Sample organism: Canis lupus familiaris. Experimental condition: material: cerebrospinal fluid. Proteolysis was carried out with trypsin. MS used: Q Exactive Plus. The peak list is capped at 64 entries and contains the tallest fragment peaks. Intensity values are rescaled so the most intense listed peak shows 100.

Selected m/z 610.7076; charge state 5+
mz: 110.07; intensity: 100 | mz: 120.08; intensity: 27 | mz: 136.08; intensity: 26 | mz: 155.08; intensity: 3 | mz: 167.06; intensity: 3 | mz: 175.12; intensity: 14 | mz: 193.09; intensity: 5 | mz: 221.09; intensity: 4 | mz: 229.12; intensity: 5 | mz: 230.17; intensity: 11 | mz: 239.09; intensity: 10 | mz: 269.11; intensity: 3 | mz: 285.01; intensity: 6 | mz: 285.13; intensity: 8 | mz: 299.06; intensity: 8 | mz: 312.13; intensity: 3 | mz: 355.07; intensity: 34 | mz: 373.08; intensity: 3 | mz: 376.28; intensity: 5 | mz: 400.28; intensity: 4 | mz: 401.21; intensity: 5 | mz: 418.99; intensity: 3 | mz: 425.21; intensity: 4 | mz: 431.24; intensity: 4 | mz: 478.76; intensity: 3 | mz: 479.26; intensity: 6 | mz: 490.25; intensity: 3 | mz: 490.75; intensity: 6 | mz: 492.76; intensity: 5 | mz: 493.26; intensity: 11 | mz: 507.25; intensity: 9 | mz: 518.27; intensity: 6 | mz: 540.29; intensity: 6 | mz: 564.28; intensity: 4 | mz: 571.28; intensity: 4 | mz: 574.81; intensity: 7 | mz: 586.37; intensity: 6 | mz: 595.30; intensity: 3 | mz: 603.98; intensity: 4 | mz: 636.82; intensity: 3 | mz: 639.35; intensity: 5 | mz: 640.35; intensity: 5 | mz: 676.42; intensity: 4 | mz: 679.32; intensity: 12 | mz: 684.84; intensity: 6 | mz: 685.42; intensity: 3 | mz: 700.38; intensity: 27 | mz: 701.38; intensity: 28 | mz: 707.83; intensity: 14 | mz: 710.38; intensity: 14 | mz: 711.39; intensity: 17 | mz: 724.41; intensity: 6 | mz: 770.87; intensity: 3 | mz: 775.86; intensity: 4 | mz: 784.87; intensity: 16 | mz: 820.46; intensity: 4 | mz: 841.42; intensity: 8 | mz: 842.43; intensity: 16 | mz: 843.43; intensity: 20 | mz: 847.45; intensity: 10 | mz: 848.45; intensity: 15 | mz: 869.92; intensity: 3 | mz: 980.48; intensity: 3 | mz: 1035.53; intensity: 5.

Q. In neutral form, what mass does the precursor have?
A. Taking the proton mass 1.00728 off the m/z and then multiplying by 5 gives 3048.502 Da.

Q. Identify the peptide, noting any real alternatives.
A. [+229.1629]-NWRDPDQTDGPGLGYLSSHIAHVER
Match confidence: 99%
Other possibilities: none

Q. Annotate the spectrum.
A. y1 = 175.12; y4 = 540.29; y6 = 724.41; y7^2 = 431.24; y9 = 1035.53; y9^2 = 518.27; y10^2 = 574.81; b4^2 = 401.21; b6^2 = 507.25; b7^2 = 571.28; b9^2 = 679.32; b10^2 = 707.83; b12^2 = 784.87; b14^2 = 869.92; b12-18^2 = 775.86; int. GP = 155.08; int. VE = 229.12; int. SSH = 312.13; int. LSSH = 425.21; imm. H = 110.07; imm. Y = 136.08; intact tag = 230.17

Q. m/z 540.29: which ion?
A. The signal at m/z 540.29 corresponds to y4, namely the last 4 residues (HVER), charge 1+.

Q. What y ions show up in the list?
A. y1, y4, y6, y7, y9 and y10.